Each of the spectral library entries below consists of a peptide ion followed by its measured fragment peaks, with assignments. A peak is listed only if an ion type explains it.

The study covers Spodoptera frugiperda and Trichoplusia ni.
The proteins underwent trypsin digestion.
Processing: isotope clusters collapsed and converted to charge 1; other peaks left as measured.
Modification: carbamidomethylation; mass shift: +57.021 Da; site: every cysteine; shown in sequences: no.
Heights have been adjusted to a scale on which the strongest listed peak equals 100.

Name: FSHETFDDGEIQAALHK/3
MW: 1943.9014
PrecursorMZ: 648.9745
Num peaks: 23
120.081 20 F immonium
129.102 8 y(1)-H2O
130.086 4 y(1)-NH3
187.070 4 internal-GE
242.151 5 internal-IQ
266.162 15 y(2)-H2O
267.109 5 internal-HE
284.171 32 y(2)
325.685 7 y(6)-NH3++
397.258 8 y(3)
468.295 16 y(4)
501.208 17 b(4)
539.332 53 y(5)
584.249 6 b(5)-H2O
602.261 7 b(5)
667.389 60 y(6)
780.472 23 y(7)
864.345 15 b(7)
979.371 9 b(8)
1018.371 6 b(9)-H2O
1036.410 28 b(9)
1147.448 12 b(10)-H2O
1165.446 100 b(10)
Assignment confidence: 0.99

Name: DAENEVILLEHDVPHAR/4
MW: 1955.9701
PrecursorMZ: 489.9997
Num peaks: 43
159.077 60 a(2)
173.092 2 internal-AE-CO
175.119 7 y(1)
185.164 3 internal-VI-CO
187.071 26 b(2)
199.180 15 internal-IL-CO
201.087 2 internal-AE
201.124 6 internal-EV-CO
213.160 6 internal-VI
216.099 8 internal-EN-CO
226.082 12 internal-EN-H2O
227.176 13 internal-IL
229.118 2 internal-EV
240.638 3 y(4)++
244.093 14 internal-EN
246.157 6 y(2)
249.097 2 internal-EH-H2O
267.108 2 internal-EH
277.814 2 y(7)+++
316.112 2 b(3)
326.244 3 internal-VIL
342.204 3 internal-EVI
343.162 8 internal-NEV
383.218 6 y(3)
396.218 7 y(10)+++
430.156 2 b(4)
480.267 61 y(4)
480.736 20 y(8)++
493.275 2 internal-LLEH
495.221 2 internal-LEHD
559.197 12 b(5)
579.336 28 y(5)
584.821 2 y(10)-H2O++
641.235 2 b(6)-NH3
694.362 42 y(6)
764.421 8 y(13)++
831.422 72 y(7)
942.457 12 y(8)-H2O
960.465 24 y(8)
1073.548 76 y(9)
1186.635 96 y(10)
1299.720 100 y(11)
1398.791 27 y(12)
Assignment confidence: 0.99

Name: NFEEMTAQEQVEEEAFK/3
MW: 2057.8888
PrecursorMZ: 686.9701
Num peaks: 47
120.081 16 F immonium
129.102 10 y(1)-H2O
130.087 4 y(1)-NH3
145.096 3 internal-TA-CO
147.113 14 y(1)
173.092 6 internal-TA
183.114 3 y(3)++
200.103 10 internal-AQ
200.140 2 internal-QV-CO
201.123 2 internal-VE-CO
228.136 2 internal-QV
229.119 3 internal-VE
230.114 3 internal-QE-CO
233.096 3 internal-MT
234.124 46 a(2)
240.099 12 internal-QE-H2O
241.081 23 internal-EE-H2O
245.092 3 b(2)-NH3
258.110 20 internal-QE
259.093 16 internal-EE
262.119 26 b(2)
277.118 3 internal-FE
294.182 22 y(2)
301.151 2 internal-TAQ
365.220 17 y(3)
374.138 4 b(3)-NH3
388.136 7 internal-EEE
391.163 23 b(3)
406.160 7 internal-FEE
459.172 3 internal-EEEA
481.234 4 y(8)-H2O++
494.263 24 y(4)
503.173 2 b(4)-NH3
520.205 26 b(4)
605.289 3 y(5)-H2O
609.788 7 y(10)-H2O++
623.307 24 y(5)
651.249 8 b(5)
752.348 100 y(6)
805.322 15 b(7)-H2O
823.332 4 b(7)
851.415 73 y(7)
961.461 6 y(8)-H2O
962.459 18 y(8)-NH3
979.473 39 y(8)
1090.506 11 y(9)-H2O
1108.517 46 y(9)
Assignment confidence: 0.99

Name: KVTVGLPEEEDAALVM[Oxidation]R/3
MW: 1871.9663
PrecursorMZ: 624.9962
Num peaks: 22
175.119 18 y(1)
227.102 34 internal-PE
322.154 11 y(2)
356.148 19 internal-PEE
371.228 10 internal-TVGL
421.223 58 y(3)
470.309 36 y(4)-CH4SO
485.189 11 internal-PEEE
534.309 69 y(4)
541.347 46 y(5)-CH4SO
570.396 12 a(6)
598.391 100 b(6)
600.215 38 internal-PEEED
605.344 56 y(5)
612.382 16 y(6)-CH4SO
638.305 15 y(11)++
676.382 19 y(6)
727.407 28 y(7)-CH4SO
791.410 39 y(7)
824.487 29 b(8)
920.458 14 y(8)
953.525 15 b(9)
Assignment confidence: 0.99

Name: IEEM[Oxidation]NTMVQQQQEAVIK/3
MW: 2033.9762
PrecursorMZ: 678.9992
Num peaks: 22
129.102 18 y(1)-H2O
130.086 18 y(1)-NH3
147.113 67 y(1)
215.139 17 a(2)
243.134 21 b(2)
260.198 58 y(2)
359.265 25 y(3)
430.305 19 y(4)
463.259 14 y(8)-H2O++
527.286 17 y(9)-H2O++
559.341 15 y(5)
687.402 22 y(6)
716.296 23 b(6)-H2O
734.302 57 b(6)
798.442 21 y(7)-NH3
815.464 67 y(7)
848.324 17 b(7)-NH3
865.342 22 b(7)
926.494 76 y(8)-NH3
943.521 100 y(8)
1054.555 41 y(9)-NH3
1071.583 44 y(9)
Assignment confidence: 0.99